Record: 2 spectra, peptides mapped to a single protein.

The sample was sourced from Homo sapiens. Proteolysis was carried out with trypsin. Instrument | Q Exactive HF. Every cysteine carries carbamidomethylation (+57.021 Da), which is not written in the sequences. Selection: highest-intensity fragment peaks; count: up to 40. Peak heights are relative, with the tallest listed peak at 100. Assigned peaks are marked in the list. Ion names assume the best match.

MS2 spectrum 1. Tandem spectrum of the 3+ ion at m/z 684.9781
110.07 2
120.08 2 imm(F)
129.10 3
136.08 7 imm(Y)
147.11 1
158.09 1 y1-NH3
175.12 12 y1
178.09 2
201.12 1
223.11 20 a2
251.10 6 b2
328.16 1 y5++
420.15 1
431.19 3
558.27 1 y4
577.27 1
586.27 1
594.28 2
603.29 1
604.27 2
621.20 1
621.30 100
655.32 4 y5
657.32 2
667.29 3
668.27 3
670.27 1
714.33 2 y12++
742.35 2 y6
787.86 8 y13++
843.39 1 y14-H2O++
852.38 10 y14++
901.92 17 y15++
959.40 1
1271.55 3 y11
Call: SYVEFRPSQGCSPGYYR
Confidence: confident, 99%

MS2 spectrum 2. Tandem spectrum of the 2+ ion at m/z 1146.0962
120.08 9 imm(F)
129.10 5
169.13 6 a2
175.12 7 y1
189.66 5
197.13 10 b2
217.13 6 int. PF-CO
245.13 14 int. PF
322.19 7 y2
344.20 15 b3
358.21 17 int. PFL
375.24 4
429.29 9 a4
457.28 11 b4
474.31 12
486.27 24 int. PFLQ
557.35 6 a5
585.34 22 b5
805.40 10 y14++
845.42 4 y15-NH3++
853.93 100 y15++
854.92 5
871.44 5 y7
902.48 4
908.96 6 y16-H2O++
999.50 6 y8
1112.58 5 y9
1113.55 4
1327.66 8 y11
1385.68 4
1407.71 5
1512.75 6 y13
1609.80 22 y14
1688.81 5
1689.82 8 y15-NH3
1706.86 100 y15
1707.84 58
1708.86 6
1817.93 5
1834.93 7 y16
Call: VPFLQPPGQSQLQASYVEFR
Confidence: confident, 99%

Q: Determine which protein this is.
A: Isoform 1 of Laminin subunit alpha-3 (LAMA3, Q16787-1).